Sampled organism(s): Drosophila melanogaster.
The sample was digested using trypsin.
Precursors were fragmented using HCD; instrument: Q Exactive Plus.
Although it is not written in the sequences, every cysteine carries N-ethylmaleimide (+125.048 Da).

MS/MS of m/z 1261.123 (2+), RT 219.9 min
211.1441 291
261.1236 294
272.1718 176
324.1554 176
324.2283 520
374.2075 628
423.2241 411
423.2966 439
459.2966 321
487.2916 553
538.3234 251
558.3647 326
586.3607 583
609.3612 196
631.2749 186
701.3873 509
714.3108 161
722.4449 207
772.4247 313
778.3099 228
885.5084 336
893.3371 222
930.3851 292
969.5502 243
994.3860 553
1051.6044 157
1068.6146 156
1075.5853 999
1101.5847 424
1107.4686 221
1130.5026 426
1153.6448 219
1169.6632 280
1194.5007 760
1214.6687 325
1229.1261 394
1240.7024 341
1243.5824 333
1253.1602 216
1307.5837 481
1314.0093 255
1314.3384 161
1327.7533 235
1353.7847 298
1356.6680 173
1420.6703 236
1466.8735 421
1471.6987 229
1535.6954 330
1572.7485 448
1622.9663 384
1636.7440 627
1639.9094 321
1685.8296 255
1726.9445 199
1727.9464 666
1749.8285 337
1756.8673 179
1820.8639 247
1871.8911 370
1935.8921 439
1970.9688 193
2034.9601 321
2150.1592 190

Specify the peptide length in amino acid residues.
Peptide length = 22 residues.

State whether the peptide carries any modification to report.
Yep: oxidation on M17 and oxidation on M19.

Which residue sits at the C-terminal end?
K = lysine.

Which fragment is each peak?
mz,ion
631.2749,y5
778.3099,y6 +M(+15.99)
893.3371,y7 +D
994.3860,y8 +T
1107.4686,y9 +I
1194.5007,y10 +S
1307.5837,y11 +L
1420.6703,y12 +I
1535.6954,y13 +D
1636.7440,y14 +T
1749.8285,y15 +L
1820.8639,y16 +A
1935.8921,y17 +D
2034.9601,y18 +V
261.1236,b2 +YP
374.2075,b3 +L
487.2916,b4 +L
586.3607,b5 +V
701.3873,b6 +D
772.4247,b7 +A
885.5084,b8 +L
1101.5847,b10 +TD
1214.6687,b11 +I
1327.7533,b12 +L
714.3108,y6-CH4SO
930.3851,y8-CH4SO
1130.5026,y10-CH4SO
1243.5824,y11-CH4SO
1356.6680,y12-CH4SO
1471.6987,y13-CH4SO
1572.7485,y14-CH4SO
1685.8296,y15-CH4SO
1756.8673,y16-CH4SO
1871.8911,y17-CH4SO
1970.9688,y18-CH4SO
459.2966,a4
558.3647,a5
1229.1261,precursor-CH4SO(2+)
211.1441,PL internal
324.2283,PLL internal
423.2966,PLLV internal
538.3234,PLLVD internal
609.3612,PLLVDA internal

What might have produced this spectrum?
YPLLVDALTDILSITDM(+15.99)SM(+15.99)YSK
Probability: 99%

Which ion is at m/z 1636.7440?
Peak at m/z 1636.7440, assigned y14: the last 14 residues (TDILSITDMSMYSK), charge 1+.

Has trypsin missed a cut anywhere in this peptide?
None present.